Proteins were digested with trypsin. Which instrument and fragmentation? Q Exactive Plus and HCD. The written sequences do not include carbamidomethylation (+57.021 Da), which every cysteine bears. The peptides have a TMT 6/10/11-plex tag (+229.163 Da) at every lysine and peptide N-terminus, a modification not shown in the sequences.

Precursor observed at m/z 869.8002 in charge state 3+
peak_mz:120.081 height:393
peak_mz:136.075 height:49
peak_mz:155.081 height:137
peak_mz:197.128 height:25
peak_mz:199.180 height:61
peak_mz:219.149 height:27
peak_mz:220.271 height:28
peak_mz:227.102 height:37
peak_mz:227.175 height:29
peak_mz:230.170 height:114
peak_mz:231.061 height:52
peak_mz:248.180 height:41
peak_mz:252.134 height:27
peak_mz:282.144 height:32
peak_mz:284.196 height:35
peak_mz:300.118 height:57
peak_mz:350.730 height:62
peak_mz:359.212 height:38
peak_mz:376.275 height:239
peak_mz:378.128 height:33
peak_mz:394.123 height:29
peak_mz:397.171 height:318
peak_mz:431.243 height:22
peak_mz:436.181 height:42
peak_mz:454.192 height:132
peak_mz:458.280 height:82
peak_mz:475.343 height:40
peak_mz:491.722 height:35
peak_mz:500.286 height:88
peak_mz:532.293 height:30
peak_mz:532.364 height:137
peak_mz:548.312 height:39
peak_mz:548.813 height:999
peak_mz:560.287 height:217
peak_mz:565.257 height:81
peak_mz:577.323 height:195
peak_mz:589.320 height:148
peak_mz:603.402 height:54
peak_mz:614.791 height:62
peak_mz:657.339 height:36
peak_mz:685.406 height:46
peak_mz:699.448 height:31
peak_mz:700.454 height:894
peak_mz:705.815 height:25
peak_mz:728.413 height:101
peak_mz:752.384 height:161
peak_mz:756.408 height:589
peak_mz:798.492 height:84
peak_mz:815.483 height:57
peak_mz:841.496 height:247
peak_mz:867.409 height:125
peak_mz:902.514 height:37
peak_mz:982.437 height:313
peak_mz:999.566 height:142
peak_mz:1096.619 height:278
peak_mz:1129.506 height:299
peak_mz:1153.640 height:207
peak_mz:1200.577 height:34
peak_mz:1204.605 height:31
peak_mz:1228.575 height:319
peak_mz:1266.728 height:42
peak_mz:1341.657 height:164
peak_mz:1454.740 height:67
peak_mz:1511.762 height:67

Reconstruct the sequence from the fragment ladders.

Since the precursor at m/z 869.8002 has charge 3+, its neutral mass is 2606.379 Da.

y ions read from the C-terminal end; the starting point is water plus a proton (19.018):
y1 376.275: +357.257 = K(+229.16)
y2 475.343: +99.068 = V
y3 532.364: +57.021 = G
y4 603.402: +71.038 = A
y5 700.454: +97.052 = P
y6 815.483: +115.029 = D
y7 902.514: +87.031 = S
y8 999.566: +97.052 = P
y9 1096.619: +97.053 = P
y10 1153.640: +57.021 = G
y11 1266.728: +113.088 = L/I
Taking the last y ion from MH+ leaves 1340.66 = residues left unassigned

b ions: N-terminus first, starting mass one proton (1.007):
b1 359.212: +358.205 = E with the terminal +229.16
b2 458.280: +99.068 = V
b3 589.320: +131.040 = M
b4 752.384: +163.064 = Y
b5 867.409: +115.025 = a gap consistent with D
b6 982.437: +115.028 = D
b7 1129.506: +147.069 = F
b8 1228.575: +99.069 = V
b9 1341.657: +113.082 = L/I
b10 1454.740: +113.083 = L/I
b11 1511.762: +57.022 = G

Together the steps give EVMY[gap 115.025]DFVLLGPPSDPAGVK, with each open stretch written as its mass. L = Leu or Ile.

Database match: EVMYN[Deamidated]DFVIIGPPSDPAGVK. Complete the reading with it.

- N[Deamidated]: calculated 115.027, observed 115.025
Whole peptide: calculated 2606.371 Da, measured 2606.379.

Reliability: 0.99
Peak assignments: immonium F 120.081, immonium Y 136.075, internal GP 155.081, internal II-CO 199.180, internal II 227.175, whole tag 230.170, internal N[Deamidated]D 231.061, internal GPP 252.134, internal PPS 282.144, internal IIG 284.196, internal PSD 300.118, y5++ 350.730, b1 359.212, y1 376.275, internal N[Deamidated]DF 378.128, internal YN[Deamidated]D 394.123, internal PPSD 397.171, b2 458.280, y2 475.343, y8++ 500.286, y3 532.364, y9++ 548.813, internal PPSDPA 565.257, y10++ 577.323, b3 589.320, y4 603.402, y5 700.454, b4 752.384, y6 815.483, b5 867.409, y7 902.514, b6 982.437, y8 999.566, y9 1096.619, b7 1129.506, y10 1153.640, a8 1200.577, b8 1228.575, y11 1266.728, b9 1341.657, b10 1454.740, b11 1511.762